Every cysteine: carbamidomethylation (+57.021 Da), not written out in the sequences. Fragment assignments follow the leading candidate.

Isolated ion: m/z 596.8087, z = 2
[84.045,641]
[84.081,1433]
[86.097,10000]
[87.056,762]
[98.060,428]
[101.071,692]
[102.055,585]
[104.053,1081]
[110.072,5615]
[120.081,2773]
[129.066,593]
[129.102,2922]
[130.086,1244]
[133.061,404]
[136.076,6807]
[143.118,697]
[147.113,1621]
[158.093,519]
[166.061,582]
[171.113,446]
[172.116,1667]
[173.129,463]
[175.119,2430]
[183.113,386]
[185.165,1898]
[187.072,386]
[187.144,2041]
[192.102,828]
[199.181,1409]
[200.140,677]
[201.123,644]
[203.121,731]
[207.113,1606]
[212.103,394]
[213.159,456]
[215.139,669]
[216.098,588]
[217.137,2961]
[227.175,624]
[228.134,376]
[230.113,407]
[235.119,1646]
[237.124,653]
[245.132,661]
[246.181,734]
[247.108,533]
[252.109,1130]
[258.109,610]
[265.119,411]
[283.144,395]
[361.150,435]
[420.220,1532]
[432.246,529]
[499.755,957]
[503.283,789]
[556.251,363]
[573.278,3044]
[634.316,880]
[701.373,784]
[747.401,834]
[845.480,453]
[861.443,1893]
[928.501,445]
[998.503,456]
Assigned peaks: y1 = 175.12, y4 = 420.22, y6 = 634.32, y7 = 747.40, y8 = 861.44, y9 = 998.50, y9²⁺ = 499.76, y1-NH3 = 158.09, immonium L/I = 86.10, immonium N = 87.06, immonium H = 110.07
Suggested sequence: PPHNIVDTSGR
Confidence in the match: good
Other possibilities: none close
PTMs: none
Calculated mass: 1191.5996 Da
Intensity explained: 32%
Cleavages seen: 6 of 10
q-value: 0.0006
Neutral mass: 1191.603 Da
Order taken from the database: V6-D7, T8-G10

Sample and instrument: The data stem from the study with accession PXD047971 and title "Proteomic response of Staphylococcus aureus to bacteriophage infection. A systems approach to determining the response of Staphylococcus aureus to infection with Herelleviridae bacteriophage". Organism: Staphylococcus aureus. Sample details: strain: SA191REV (sequence type 239); material: cells; medium: LB. Digestion protease: trypsin. Tandem mass spectra were obtained on Q Exactive HF.